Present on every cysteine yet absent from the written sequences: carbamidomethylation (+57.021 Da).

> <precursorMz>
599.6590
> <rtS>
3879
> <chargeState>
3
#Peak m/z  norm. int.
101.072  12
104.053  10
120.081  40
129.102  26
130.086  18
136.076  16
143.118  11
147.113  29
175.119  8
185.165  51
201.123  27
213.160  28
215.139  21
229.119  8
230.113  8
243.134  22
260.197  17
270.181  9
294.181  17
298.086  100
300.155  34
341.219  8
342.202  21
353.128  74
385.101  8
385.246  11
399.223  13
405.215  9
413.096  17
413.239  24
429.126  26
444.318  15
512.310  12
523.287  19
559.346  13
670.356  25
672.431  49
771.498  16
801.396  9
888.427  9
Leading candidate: VIEIVGLANSMFTQFK
Match confidence: 0.99
Modifications: none; Elemental formula: C83H133N19O23S; Precursor mass error: +0.5 ppm; Explained intensity: 40%; Bonds covered: 8 of 15; Protein: Disintegrin and metalloproteinase domain-containing protein 32 (ADAM32, Q8TC27); Position in protein: 213-228; Taxon: Homo sapiens; Precursor neutral mass: 1795.955 Da; Order taken from the database: V1-I2, I4-N9, T13-Q14
Fragment ions:
- 147.113: y1+
- 294.181: y2+
- 523.287: y4+
- 670.356: y5+
- 801.396: y6+
- 888.427: y7+
- 213.160: b2+
- 342.202: b3+
- 129.102: y1-H2O+
- 130.086: y1-NH3+
- 405.215: y3-NH3+
- 185.165: a2+
- 270.181: int(IVG)
- 341.219: int(VGLA)
- 399.223: int(EIVG)
- 101.072: imm(Q)
- 104.053: imm(M)
- 120.081: imm(F)

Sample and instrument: Sample species: Homo sapiens. Experimental condition: material: ejaculated spermatozoa. Cleaved with trypsin. MS/MS fragmentation: HCD.